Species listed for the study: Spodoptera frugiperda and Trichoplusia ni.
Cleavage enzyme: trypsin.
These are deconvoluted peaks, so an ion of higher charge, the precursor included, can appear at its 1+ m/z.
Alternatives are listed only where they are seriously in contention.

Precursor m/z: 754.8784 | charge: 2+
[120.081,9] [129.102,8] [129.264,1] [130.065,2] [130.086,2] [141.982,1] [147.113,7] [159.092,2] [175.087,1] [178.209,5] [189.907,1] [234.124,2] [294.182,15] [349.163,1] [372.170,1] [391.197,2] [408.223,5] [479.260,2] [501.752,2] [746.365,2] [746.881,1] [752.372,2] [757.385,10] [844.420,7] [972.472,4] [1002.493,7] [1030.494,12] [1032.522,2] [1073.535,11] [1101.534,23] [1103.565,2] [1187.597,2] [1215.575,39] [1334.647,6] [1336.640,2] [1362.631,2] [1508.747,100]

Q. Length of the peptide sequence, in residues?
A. Its length is 13 residues.

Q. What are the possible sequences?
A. GVTLRDDSWANFK [high, 99%]

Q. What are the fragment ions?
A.
y1	147.113
y2	294.182
y3	408.223
y4	479.260
y6	752.372
b7	757.385
b8	844.420
b9	1030.494
b10	1101.534
b11	1215.575
b12	1362.631
y1-NH3	130.086
y3-NH3	391.197
y11-H2O	1334.647
a2	129.102
a9	1002.493
a10	1073.535
precursor-NH3++	746.365
precursor	1508.747
int. WAN	372.170
imm. F	120.081
imm. W	159.092

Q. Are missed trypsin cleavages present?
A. 1 altogether: after R5.

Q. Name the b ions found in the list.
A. b7, b8, b9, b10, b11 and b12.